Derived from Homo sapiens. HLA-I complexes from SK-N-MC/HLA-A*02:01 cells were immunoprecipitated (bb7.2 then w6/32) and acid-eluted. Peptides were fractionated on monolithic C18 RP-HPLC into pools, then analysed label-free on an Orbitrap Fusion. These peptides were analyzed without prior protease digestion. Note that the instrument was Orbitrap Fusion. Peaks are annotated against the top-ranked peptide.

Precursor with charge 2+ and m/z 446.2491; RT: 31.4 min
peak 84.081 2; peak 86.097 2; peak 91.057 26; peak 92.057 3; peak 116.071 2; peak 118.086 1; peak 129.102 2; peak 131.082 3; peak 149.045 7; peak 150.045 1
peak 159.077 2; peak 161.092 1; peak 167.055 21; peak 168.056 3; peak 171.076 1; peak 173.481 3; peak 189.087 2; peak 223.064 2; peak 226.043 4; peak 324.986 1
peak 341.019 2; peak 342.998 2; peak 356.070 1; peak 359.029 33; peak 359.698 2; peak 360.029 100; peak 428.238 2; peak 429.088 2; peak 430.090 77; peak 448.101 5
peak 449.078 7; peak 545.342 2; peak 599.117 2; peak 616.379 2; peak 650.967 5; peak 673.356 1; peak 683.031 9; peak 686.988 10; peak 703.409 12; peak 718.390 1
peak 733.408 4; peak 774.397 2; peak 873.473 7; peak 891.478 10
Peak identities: y1 +V 118.086, y5 545.342, y6 +A 616.379, y7 +S 703.409, b2 +ST 189.087, b7 673.356, b2-H2O 171.076, a2 161.092, Imm-L/I 86.097
Suggested sequence: STSAGRITV
P(correct): 0.90
Mods: none; Monoisotopic mass: 890.4821 Da; Source protein: Transcription initiation factor TFIID subunit 9 (TAF9, Q16594); Protein's organism: Homo sapiens; Observed mass: 890.484 Da